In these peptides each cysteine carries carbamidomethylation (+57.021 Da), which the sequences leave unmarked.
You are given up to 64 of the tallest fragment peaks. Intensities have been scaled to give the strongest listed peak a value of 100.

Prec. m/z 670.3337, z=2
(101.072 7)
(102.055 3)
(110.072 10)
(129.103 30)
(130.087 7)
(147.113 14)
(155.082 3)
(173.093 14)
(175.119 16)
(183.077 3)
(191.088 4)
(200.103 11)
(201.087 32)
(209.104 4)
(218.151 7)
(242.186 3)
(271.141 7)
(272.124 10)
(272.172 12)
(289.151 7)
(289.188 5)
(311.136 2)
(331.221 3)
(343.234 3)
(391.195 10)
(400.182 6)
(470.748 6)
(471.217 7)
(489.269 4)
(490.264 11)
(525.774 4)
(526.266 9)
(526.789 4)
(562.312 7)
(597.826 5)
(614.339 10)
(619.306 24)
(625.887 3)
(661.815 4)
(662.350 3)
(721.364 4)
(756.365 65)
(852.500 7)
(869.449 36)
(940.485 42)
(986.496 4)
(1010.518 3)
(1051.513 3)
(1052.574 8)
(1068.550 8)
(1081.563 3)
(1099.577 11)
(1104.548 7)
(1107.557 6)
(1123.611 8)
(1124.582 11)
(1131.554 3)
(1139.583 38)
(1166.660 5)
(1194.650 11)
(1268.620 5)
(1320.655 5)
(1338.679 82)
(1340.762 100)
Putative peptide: AEAQALHEVSER
Match probability: 99%
PTMs: none
Chemical formula: C55H90N18O21
Matched intensity: 49%
From protein: DUF4239 domain-containing protein (SRIMR7_05065, A0ABY3YU19)
Measured neutral mass: 1338.653 Da
Order not shown by the fragments: S10-E11
What each peak is: 101.072: Q immonium, 102.055: E immonium, 110.072: H immonium, 173.093: a2, 175.119: y1, 183.077: b2-H2O, 200.103: internal AQ, 201.087: b2, 271.141: internal AQA, 272.124: b3, 391.195: y3, 400.182: b4, 470.748: y8^2+, 471.217: b5, 490.264: y4, 525.774: y9-H2O^2+, 526.266: y9-NH3^2+, 619.306: y5, 661.815: prec-NH3^2+, 721.364: b7, 756.365: y6, 869.449: y7, 940.485: y8, 1051.513: y9-NH3, 1068.550: y9, 1139.583: y10, 1268.620: y11

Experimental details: organism=Streptomyces rimosus subsp. rimosus. Sample conditions: material: cells. Cleaved with trypsin. Tandem mass spectra were obtained on Q Exactive HF. Where isotope peaks gave a fragment's charge, it was converted to its singly charged m/z.